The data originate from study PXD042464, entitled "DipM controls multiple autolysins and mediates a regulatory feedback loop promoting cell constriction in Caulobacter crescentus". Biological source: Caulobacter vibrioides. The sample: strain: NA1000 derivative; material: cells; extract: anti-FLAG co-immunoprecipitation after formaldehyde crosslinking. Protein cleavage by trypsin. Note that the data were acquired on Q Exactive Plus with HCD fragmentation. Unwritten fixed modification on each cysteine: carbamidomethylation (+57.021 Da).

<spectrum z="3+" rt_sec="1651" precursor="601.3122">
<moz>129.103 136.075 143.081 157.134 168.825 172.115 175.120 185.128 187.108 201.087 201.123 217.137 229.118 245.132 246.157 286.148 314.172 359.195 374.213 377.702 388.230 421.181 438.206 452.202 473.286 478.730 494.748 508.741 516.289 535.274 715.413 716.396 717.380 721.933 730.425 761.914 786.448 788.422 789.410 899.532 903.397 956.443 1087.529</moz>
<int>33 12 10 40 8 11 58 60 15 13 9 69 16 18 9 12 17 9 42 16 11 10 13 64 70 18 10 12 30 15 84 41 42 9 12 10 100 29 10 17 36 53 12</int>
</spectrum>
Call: AAM[Oxidation]NKGDQALALEVAQR, 90%
PTMs: oxidation on M3; Formula: C74H128N24O26S; Calculated monoisotopic mass: 1800.9152 Da; Cleavages seen: 7 of 16; Organism: Caulobacter vibrioides; Neutral mass: 1800.915 Da; Stretches of unproven order: M3-A9, L12-E13, A15-Q16
Explained peaks:
143.08  b2
157.13  int. AL-CO
175.12  y1
185.13  int. AL
201.12  int. EV-CO
229.12  int. EV
286.15  y2-NH3
314.17  int. ALE
374.21  y3
452.20  b9++
473.29  y4
508.74  b10++
715.41  y6
786.45  y7
899.53  y8
903.40  b9
1087.53  b11